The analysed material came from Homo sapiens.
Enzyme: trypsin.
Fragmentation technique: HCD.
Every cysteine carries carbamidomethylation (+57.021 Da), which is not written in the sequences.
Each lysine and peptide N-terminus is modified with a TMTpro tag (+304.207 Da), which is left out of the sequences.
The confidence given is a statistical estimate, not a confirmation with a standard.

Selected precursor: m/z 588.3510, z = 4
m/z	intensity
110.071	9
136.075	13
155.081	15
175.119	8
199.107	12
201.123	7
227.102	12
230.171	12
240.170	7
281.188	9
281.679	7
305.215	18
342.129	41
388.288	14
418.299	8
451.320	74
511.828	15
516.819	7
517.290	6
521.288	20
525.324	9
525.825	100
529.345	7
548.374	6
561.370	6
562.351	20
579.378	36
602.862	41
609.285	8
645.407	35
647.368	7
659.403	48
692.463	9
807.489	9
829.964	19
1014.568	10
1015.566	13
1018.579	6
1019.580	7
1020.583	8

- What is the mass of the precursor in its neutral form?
  The value is 2349.375 Da, the product of (m/z − 1.00728) and 4.

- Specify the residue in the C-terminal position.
  Lysine, written K.

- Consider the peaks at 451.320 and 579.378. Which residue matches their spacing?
  A difference of 128.058 is observed; it matches glutamine (Q), residue mass 128.059.

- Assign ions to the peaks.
  451.32	y(1) +K
579.38	y(2) +Q
692.46	y(3) +L
807.49	y(4) +D
517.29	y(6) 2+ +PE
521.29	b(2) +SE
525.83	b(4) 2+ +PK
602.86	b(6) 2+ +PG
659.40	b(7) 2+ +L
829.96	b(10) 2+ +PED
561.37	y(2)-H2O
562.35	y(2)-NH3
281.68	y(2)-NH3 2+
1015.57	y(6)-H2O
516.82	b(4)-H2O 2+
155.08	internal PG
199.11	internal EP-CO
227.10	internal EP
342.13	internal PED
609.29	internal PGLPED
305.22	whole tag

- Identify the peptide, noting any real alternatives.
  SEPKPGLPEDLQK (prob. 0.99)